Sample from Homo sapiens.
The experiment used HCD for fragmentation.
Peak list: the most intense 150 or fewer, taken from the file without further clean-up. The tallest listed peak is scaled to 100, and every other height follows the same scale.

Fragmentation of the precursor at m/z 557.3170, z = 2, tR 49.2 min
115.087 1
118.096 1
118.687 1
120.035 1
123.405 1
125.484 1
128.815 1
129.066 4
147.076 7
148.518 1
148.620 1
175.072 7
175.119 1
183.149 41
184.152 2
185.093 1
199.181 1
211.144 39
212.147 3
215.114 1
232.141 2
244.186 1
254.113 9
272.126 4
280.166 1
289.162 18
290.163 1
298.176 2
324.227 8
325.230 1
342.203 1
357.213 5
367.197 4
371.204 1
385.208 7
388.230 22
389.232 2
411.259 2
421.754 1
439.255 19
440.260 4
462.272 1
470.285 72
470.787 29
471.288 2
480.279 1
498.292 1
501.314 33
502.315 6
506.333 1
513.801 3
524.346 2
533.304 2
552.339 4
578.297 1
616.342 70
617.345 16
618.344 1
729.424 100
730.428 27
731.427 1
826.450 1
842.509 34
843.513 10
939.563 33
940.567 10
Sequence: SSPLLDIVGGR
Confidence: 0.99
Theoretical neutral mass: 1112.6190 Da
Bond coverage: 10 of 10
Source protein: Azurocidin (AZU1, P20160)
Protein positions: 21-31
Stretches of unproven order: none
Assigned peaks: a2 at 147.08; b2 at 175.07; y1 at 175.12; int PL-CO at 183.15; int PL-CO isotope at 184.15; int SP at 185.09; int PL at 211.14; int PL isotope at 212.15; y2-NH3 at 215.11; y2 at 232.14; b3-H2O at 254.11; b3 at 272.13; int SPL-H2O at 280.17; y3 at 289.16; y3 isotope at 290.16; int SPL at 298.18; int PLL at 324.23; int PLL isotope at 325.23; int LLD at 342.20; a4 at 357.21; b4-H2O at 367.20; y4-NH3 at 371.20; b4 at 385.21; y4 at 388.23; y4 isotope at 389.23; int SPLL at 411.26; y8^2+ at 421.75; int PLLD at 439.26; int PLLD isotope at 440.26; y9^2+ at 470.29; y9^2+ isotope at 470.79; y9^2+ 2nd isotope at 471.29; b5-H2O at 480.28; b5 at 498.29; y5 at 501.31; y5 isotope at 502.32; y10^2+ at 513.80; int PLLDI at 552.34; y6 at 616.34; y6 isotope at 617.35; y6 2nd isotope at 618.34; y7 at 729.42; y7 isotope at 730.43; y7 2nd isotope at 731.43; y8 at 842.51; y8 isotope at 843.51; y9 at 939.56; y9 isotope at 940.57